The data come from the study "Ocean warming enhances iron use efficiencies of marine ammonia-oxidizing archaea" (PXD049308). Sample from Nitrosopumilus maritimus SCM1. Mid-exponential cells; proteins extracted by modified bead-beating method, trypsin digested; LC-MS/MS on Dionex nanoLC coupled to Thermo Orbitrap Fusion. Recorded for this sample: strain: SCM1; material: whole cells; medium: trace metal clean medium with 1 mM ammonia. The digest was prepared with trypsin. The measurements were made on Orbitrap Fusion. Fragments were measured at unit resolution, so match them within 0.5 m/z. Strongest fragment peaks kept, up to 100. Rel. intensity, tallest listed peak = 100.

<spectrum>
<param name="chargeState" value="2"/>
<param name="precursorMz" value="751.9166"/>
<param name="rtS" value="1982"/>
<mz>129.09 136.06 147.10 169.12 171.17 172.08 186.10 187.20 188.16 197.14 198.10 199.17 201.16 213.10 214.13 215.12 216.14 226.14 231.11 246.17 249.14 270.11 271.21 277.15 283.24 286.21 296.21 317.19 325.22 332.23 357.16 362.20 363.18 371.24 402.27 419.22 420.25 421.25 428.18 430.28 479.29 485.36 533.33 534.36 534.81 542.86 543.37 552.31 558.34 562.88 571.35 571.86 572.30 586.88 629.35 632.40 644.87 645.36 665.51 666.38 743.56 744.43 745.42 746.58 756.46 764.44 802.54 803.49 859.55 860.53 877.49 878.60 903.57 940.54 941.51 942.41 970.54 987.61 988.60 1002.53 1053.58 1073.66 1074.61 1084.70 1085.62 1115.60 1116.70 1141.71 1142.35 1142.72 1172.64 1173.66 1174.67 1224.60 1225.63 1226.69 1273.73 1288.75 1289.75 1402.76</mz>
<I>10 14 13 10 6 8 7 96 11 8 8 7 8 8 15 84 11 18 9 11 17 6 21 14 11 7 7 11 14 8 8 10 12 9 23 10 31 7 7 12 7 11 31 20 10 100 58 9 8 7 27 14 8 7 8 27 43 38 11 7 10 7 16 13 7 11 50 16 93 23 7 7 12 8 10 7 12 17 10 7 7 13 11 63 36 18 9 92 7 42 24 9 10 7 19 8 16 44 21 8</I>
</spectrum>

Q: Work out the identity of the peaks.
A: 129.09 y1-H2O | 147.10 y1 | 187.20 a2 | 197.14 b2-H2O | 215.12 b2 | 362.20 b3 | 363.18 y3 | 419.22 b4 | 420.25 y4 | 421.25 y4 iso1 | 430.28 y9^2+ | 533.33 y5 | 542.86 y11^2+ | 571.35 y12^2+ | 632.40 y6 | 644.87 y13^2+ | 745.42 y7 | 802.54 y8 | 803.49 y8 iso1 | 859.55 y9 | 860.53 y9 iso1 | 970.54 b10 or y10-NH3 | 987.61 y10 | 988.60 y10 iso1 | 1084.70 y11 | 1085.62 y11 iso1 | 1141.71 y12 | 1288.75 y13 | 1289.75 y13 iso1

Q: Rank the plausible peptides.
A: TLFGPQGGLVLGSEK
P(correct): 99%

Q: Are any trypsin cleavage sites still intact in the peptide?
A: No missed cleavages.

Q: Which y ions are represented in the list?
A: y1, y3, y4, y5, y6, y7, y8, y9, y10, y11, y12 and y13.

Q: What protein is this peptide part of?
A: Serine hydroxymethyltransferase (glyA, A9A3Y9), residues 239 to 253.

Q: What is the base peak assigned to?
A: It is y11^2+ at m/z 542.86: the last 11 residues (PQGGLVLGSEK), charge 2+.